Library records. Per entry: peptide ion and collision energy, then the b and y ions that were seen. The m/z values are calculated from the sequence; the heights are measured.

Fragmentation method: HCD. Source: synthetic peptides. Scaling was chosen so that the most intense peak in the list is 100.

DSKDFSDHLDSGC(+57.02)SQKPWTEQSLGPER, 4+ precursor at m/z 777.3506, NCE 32
> 175.119:39 "y1"
> 203.066:10 "b2"
> 331.161:13 "b3"
> 401.214:20 "y3"
> 446.188:27 "b4"
> 458.230:79 "y8++"
> 458.236:79 "y4"
> 466.691:54 "b8++"
> 523.233:20 "b9++"
> 571.320:33 "y5"
> 580.746:32 "b10++"
> 593.257:15 "b5"
> 601.794:4 "y10++"
> 650.320:51 "y11++"
> 652.773:6 "b12++"
> 658.352:52 "y6"
> 680.289:9 "b6"
> 714.367:22 "y12++"
> 731.316:5 "b19+++"
> 732.788:7 "b13++"
> 771.362:7 "y20+++"
> 774.331:6 "b20+++"
> 786.410:39 "y7"
> 795.316:33 "b7"
> 840.334:9 "b15++"
> 887.738:6 "y23+++"
> 904.381:11 "b16++"
> 915.453:32 "y8"
> 930.439:10 "y16++"
> 932.374:19 "b8"
> 973.955:23 "y17++"
> 1016.501:52 "y9"
> 1031.468:29 "y18++"
> 1045.458:13 "b9"
> 1088.010:9 "y19++"
> 1202.580:22 "y10"
> 1299.633:100 "y11"

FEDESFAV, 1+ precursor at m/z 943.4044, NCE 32
> 189.123:23 "y2"
> 277.118:92 "b2"
> 392.145:100 "b3"
> 521.188:13 "b4"
> 608.220:22 "b5"

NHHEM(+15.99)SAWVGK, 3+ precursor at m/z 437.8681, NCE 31
> 147.113:47 "y1"
> 195.088:6 "b3++"
> 204.134:100 "y2"
> 252.109:28 "b2"
> 259.609:26 "b4++"
> 303.203:47 "y3"
> 333.127:27 "b5++"
> 376.643:27 "b6++"
> 389.168:25 "b3"
> 412.161:10 "b7++"
> 489.282:60 "y4"
> 505.201:18 "b8++"
> 518.211:21 "b4"
> 530.748:14 "y9++"
> 554.735:11 "b9++"
> 560.319:26 "y5"
> 647.351:37 "y6"
> 823.315:31 "b7"
> 1009.394:11 "b8"

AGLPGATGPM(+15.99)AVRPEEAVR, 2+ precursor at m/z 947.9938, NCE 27
> 175.119:100 "y1"
> 345.224:45 "y3"
> 474.267:68 "y4"
> 664.343:15 "y12++"
> 700.362:36 "y6"
> 827.422:37 "y16++"
> 940.456:92 "b11"
> 1195.625:20 "b13"
> 1421.721:21 "b15"
> 1550.763:19 "b16"
> 1720.869:28 "b18"

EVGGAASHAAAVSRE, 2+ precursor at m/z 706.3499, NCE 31
> 229.118:9 "b2"
> 304.162:3 "y2"
> 343.161:5 "b4"
> 391.194:23 "y3"
> 414.198:8 "b5"
> 420.720:17 "y8++"
> 464.236:9 "y9++"
> 485.235:6 "b6"
> 490.262:20 "y4"
> 499.754:17 "y10++"
> 535.273:11 "y11++"
> 561.299:25 "y5"
> 563.784:18 "y12++"
> 572.267:3 "b7"
> 592.294:100 "y13++"
> 632.336:43 "y6"
> 632.823:18 "b14++"
> 641.829:40 "y14++"
> 703.373:52 "y7"
> 709.326:10 "b8"
> 780.363:14 "b9"
> 840.432:41 "y8"
> 851.401:10 "b10"
> 922.438:8 "b11"
> 927.464:52 "y9"
> 998.501:32 "y10"
> 1021.506:7 "b12"
> 1069.538:6 "y11"
> 1126.560:7 "y12"
> 1183.581:35 "y13"

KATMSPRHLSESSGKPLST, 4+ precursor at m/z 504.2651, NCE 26
> 120.066:100 "y1"
> 200.139:4 "b2"
> 207.098:37 "y2"
> 341.524:5 "b9+++"
> 345.195:12 "y7++"
> 370.534:45 "b10+++"
> 388.711:15 "y8++"
> 413.549:72 "b11+++"
> 417.234:27 "y4"
> 432.228:6 "b4"
> 442.559:69 "b12+++"
> 453.232:5 "y9++"
> 455.240:36 "b8++"
> 471.570:10 "b13+++"
> 511.782:34 "b9++"
> 533.275:5 "b15+++"
> 545.329:4 "y5"
> 553.290:3 "y11++"
> 555.298:46 "b10++"
> 565.626:6 "b16+++"
> 602.351:61 "y6"
> 603.321:74 "b17+++"
> 605.640:8 "y17+++"
> 619.819:82 "b11++"
> 629.319:24 "y18+++"
> 632.332:76 "b18+++"
> 663.335:31 "b12++"
> 689.383:56 "y7"
> 735.362:11 "b14++"
> 748.397:5 "y14++"
> 776.415:51 "y8"
> 799.409:10 "b15++"
> 905.457:11 "y9"

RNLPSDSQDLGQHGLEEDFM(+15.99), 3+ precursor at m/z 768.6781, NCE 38
> 166.053:100 "y1"
> 271.151:4 "b2"
> 313.122:19 "y2"
> 384.235:15 "b3"
> 385.693:2 "b7++"
> 507.236:3 "b9++"
> 568.320:5 "b5"
> 683.347:25 "b6"
> 724.847:5 "b13++"
> 753.358:11 "b14++"
> 770.379:3 "b7"
> 809.900:2 "b15++"
> 874.422:3 "b16++"
> 898.438:3 "b8"
> 996.456:7 "b18++"
> 1013.465:19 "b9"
> 1126.549:4 "b10"
> 1183.570:5 "b11"
> 1311.629:8 "b12"

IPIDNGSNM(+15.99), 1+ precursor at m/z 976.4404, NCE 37
> 166.053:48 "y1"
> 211.144:100 "b2"
> 280.096:38 "y2"
> 367.128:19 "y3"
> 439.255:28 "b4"

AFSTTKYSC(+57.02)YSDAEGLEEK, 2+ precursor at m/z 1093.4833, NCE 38
> 147.113:42 "y1"
> 219.113:71 "b2"
> 276.155:59 "y2"
> 306.145:33 "b3"
> 405.198:41 "y3"
> 575.304:100 "y5"
> 636.335:8 "b6"
> 704.346:43 "y6"
> 775.383:53 "y7"
> 799.398:29 "b7"
> 890.391:21 "y15++"
> 890.410:21 "y8"
> 977.442:31 "y9"
> 1140.505:11 "y10"
> 1387.568:29 "y12"
> 1550.631:10 "y13"

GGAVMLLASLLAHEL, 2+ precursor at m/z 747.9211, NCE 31
> 132.102:40 "y1"
> 186.087:43 "b3"
> 285.156:52 "b4"
> 398.203:94 "y3"
> 416.196:35 "b5"
> 469.241:51 "y4"
> 529.280:54 "b6"
> 582.325:43 "y5"
> 642.364:21 "b7"
> 682.374:14 "b14++"
> 695.409:35 "y6"
> 782.441:75 "y7"
> 853.478:97 "y8"
> 966.562:100 "y9"
> 1079.646:43 "y10"
> 1210.686:42 "y11"

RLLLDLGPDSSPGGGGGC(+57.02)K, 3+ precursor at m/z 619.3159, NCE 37
> 147.113:13 "y1"
> 270.192:2 "b2"
> 307.143:10 "y2"
> 345.155:31 "y8++"
> 364.165:6 "y3"
> 383.277:6 "b3"
> 421.186:8 "y4"
> 478.208:10 "y5"
> 496.361:11 "b4"
> 535.229:22 "y6"
> 592.251:53 "y7"
> 611.388:92 "b5"
> 689.304:100 "y8"
> 724.472:26 "b6"
> 776.336:11 "y9"
> 781.493:67 "b7"
> 863.368:8 "y10"
> 978.395:6 "y11"
> 993.573:21 "b9"
> 1075.447:3 "y12"
> 1080.605:4 "b10"
> 1167.637:6 "b11"